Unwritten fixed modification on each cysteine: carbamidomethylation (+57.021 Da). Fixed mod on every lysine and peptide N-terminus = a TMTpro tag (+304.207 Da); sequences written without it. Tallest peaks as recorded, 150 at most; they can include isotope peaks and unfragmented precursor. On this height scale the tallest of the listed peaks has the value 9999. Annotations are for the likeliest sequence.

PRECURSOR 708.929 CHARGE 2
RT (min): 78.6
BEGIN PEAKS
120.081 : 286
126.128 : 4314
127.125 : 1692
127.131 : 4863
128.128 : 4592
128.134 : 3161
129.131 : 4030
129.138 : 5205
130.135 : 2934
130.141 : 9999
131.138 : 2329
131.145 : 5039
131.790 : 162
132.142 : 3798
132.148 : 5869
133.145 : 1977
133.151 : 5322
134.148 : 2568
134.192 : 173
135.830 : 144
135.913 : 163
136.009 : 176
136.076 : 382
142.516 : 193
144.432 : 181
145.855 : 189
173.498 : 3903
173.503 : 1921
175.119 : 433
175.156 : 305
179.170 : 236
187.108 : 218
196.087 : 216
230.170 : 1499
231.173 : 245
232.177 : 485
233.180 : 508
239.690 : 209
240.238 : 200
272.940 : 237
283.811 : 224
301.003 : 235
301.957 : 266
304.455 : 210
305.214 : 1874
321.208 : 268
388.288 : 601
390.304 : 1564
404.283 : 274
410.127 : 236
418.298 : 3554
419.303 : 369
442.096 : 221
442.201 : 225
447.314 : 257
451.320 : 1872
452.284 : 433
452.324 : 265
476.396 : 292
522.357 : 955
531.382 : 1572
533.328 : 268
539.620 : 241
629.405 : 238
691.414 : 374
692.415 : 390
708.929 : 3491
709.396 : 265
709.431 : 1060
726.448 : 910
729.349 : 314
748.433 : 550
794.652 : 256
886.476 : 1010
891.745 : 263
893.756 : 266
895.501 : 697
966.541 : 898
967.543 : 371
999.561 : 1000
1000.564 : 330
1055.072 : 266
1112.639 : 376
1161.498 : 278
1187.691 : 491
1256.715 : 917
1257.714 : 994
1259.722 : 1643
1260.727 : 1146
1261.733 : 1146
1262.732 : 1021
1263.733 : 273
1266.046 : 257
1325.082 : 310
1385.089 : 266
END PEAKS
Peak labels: 451.320 (y1 +K) | 522.357 (y2 +A) | 726.448 (y4 +GF) | 886.476 (y5 +C) | 999.561 (y6 +L) | 418.298 (b1 +L) | 531.382 (b2 +L) | 691.414 (b3 +C) | 748.433 (b4 +G) | 895.501 (b5 +F) | 966.541 (b6 +A) | 390.304 (a1) | 708.929 (prec^2) | 120.081 (F immonium) | 305.214 (tag ion) | 126.128 (reporter) | 127.125 (reporter) | 127.131 (reporter) | 128.128 (reporter) | 128.134 (reporter) | 129.131 (reporter) | 129.138 (reporter) | 130.135 (reporter) | 130.141 (reporter) | 131.138 (reporter) | 131.145 (reporter) | 132.142 (reporter) | 132.148 (reporter) | 133.145 (reporter) | 133.151 (reporter) | 134.148 (reporter) | 419.303 (b1 13C) | 452.324 (y1 13C) | 709.431 (prec^2 13C) | 967.543 (b6 13C) | 1000.564 (y6 13C)
Assignment: LLCGFAK, confident
Modifications: only the fixed ones; Intensity explained: 76%; Bond coverage: 6 of 6; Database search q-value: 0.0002; Measured neutral mass: 1415.843 Da; Order not fixed by the main ion series: none

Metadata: This sample is of Rattus norvegicus origin. Conditions of this sample: material: whole brain. Proteins were cut into peptides with trypsin. Run on Orbitrap Fusion, fragmented with HCD.